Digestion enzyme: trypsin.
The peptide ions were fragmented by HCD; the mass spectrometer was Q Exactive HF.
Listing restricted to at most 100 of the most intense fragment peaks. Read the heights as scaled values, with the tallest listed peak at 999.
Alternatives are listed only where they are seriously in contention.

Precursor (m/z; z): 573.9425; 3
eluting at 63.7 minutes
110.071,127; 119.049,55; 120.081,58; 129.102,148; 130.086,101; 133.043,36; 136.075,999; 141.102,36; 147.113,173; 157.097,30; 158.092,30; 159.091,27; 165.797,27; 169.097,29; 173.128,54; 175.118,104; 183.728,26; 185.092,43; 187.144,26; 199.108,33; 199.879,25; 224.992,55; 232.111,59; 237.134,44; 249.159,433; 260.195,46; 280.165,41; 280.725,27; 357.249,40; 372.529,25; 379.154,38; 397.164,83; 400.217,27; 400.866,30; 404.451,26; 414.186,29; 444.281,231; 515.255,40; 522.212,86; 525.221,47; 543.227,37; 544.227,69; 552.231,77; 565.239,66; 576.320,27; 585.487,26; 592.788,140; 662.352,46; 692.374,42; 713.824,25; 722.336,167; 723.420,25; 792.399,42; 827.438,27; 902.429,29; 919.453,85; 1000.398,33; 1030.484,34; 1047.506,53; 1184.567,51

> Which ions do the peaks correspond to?
* 147.113 = y1 +K
* 260.195 = y2 +L
* 444.281 = y4 +PS
* 662.352 = y6 +SM
* 919.453 = y8 +QE
* 1047.506 = y9 +Q
* 1184.567 = y10 +H
* 592.788 = y10++
* 722.336 = y12++ +C(cam)V
* 129.102 = y1-H2O
* 130.086 = y1-NH3
* 902.429 = y8-NH3
* 1030.484 = y9-NH3
* 515.255 = y9-H2O++
* 713.824 = y12-NH3++
* 249.159 = a2
* 157.097 = int(PS-CO)
* 185.092 = int(PS)
* 237.134 = int(VH)
* 397.164 = int(C(cam)VH)
* 525.221 = int(C(cam)VHQ)
* 110.071 = imm(H)
* 133.043 = imm(C(cam))
* 136.075 = imm(Y)

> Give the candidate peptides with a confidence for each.
YIC(cam)VHQQESMPSLK
Match confidence: firm

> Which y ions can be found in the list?
y1, y2, y4, y6, y8, y9, y10 and y12.

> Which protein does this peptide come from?
(thale cress) hypothetical protein (At5g48790, A0A178UIU7, Arabidopsis thaliana), residues 293 to 306 (shared; other genes: 1).

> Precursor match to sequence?
A theoretical m/z of 573.9446 puts the error at -3.7 ppm.